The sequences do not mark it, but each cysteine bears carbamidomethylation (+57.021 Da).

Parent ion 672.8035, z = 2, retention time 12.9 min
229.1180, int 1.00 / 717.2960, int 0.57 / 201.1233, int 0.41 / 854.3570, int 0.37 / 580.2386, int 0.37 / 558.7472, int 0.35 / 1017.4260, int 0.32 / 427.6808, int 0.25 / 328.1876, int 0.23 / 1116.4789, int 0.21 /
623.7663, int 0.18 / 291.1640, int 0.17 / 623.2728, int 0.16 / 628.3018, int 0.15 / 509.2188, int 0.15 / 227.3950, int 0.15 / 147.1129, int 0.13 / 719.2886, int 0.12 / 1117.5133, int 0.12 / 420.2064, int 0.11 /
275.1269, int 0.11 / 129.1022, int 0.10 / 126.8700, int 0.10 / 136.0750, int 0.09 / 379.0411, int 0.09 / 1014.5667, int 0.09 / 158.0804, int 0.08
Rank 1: VEVYHHCEGSK, almost certain
Mods: only the fixed ones
Elemental formula: C57H85N17O19S
Calculated monoisotopic mass: 1343.5928 Da
Bond coverage: 9 of 10
Protein: Adenylate cyclase (cyaA, Q8XAP1)
Organism: Escherichia coli
Measured neutral mass: 1343.592 Da
Peak annotations: {"129.1022": "y1-H2O", "136.0750": "Imm-Y", "147.1129": "y1", "201.1233": "a2", "229.1180": "b2", "275.1269": "int HH", "291.1640": "y3", "328.1876": "b3", "420.2064": "y4", "427.6808": "y7(2+)", "509.2188": "y8(2+)", "558.7472": "y9(2+)", "580.2386": "y5", "623.2728": "y10(2+)", "628.3018": "b5", "717.2960": "y6", "854.3570": "y7", "1017.4260": "y8", "1116.4789": "y9"}

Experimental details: Species listed for the study: Escherichia coli and Saccharomyces cerevisiae. Experimental condition: material: recombinant Trx-Pol32 RBM (aa 248-264) fusion protein expressed in E. coli; treatment: in vitro kinase reaction with TAP-tagged Rim11. Proteolysis was carried out with trypsin. Instrument used: Orbitrap Exploris 480. Fragmentation used: HCD.